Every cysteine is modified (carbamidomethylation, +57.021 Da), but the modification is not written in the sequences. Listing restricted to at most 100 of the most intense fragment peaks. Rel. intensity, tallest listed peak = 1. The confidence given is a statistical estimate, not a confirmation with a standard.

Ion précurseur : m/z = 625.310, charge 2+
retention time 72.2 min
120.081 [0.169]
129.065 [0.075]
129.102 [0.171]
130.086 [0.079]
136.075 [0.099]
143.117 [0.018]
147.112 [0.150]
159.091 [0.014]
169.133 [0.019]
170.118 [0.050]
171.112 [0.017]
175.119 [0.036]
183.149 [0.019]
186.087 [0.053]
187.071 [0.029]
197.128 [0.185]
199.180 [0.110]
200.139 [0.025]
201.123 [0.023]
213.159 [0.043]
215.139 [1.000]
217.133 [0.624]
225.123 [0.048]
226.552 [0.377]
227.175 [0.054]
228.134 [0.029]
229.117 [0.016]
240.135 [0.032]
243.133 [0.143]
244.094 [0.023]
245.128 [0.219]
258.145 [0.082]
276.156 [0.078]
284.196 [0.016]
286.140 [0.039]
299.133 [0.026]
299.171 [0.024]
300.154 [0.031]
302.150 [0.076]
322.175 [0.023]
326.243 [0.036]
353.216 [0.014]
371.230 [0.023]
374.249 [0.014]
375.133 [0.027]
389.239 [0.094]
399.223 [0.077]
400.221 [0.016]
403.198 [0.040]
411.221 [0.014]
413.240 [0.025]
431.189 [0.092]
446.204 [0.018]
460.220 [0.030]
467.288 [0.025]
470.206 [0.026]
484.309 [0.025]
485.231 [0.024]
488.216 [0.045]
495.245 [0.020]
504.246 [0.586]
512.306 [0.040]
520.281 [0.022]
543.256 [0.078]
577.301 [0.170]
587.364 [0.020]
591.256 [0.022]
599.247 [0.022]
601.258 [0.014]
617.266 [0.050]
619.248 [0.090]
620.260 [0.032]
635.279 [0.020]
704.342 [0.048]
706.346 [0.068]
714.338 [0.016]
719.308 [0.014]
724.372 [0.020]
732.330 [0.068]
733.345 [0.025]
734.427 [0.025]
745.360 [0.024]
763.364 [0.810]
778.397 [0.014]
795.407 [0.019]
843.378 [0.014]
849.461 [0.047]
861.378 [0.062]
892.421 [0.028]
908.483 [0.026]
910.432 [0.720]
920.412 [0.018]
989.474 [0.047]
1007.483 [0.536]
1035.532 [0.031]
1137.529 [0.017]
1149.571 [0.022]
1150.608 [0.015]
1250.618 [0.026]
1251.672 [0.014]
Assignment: EIPFGEGMLEK
Confidence: very high
Formula: C56H88N12O18S
Matched intensity: 70%
Backbone bonds with an ion: 9 of 10
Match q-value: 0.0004
Source protein: Beta-glucosidase/6-phospho-beta-glucosidase/beta-galactosidase (Ferpe_1843, H9UEF1)
Protein positions: 95-105
Precursor neutral mass: 1248.605 Da
Residues the ladder does not order: E1-I2
Matched peaks:
mz,ion
215.139,a2
763.364,y7
910.432,y8
217.133,PF-CO internal
504.246,y9^2
1007.483,y9
245.128,PF internal
129.102,y1-H2O
577.301,y5
120.081,imm. F
147.112,y1
243.133,b2
389.239,y3
431.189,PFGE internal
258.145,y2-H2O
130.086,y1-NH3
276.156,y2
302.150,PFG internal
706.346,y6
861.378,b8
225.123,b2-H2O
989.474,y9-H2O
488.216,PFGEG internal
187.071,GE internal
892.421,y8-H2O
375.133,GEGM internal
745.360,y7-H2O
371.230,y3-H2O
244.094,GEG internal
322.175,b3-H2O
520.281,y4
495.245,y9-H2O^2
Likely also present: IIGQITTNWDFNVAKR/3 at m/z 626.01, with y1 175.119, b2 227.175, b3 284.196, y3 374.249, y5 587.364, y6 734.427, y7 849.461, y8 1035.532, y9 1149.571, y10 1250.618

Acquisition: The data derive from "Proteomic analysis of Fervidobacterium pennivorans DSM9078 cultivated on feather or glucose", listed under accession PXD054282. Origin (species): Fervidobacterium pennivorans DSM 9078. The sample: strain: DSM 9078; genome: CP003260. Digestion: trypsin. Analysis was carried out on Orbitrap Exploris 480.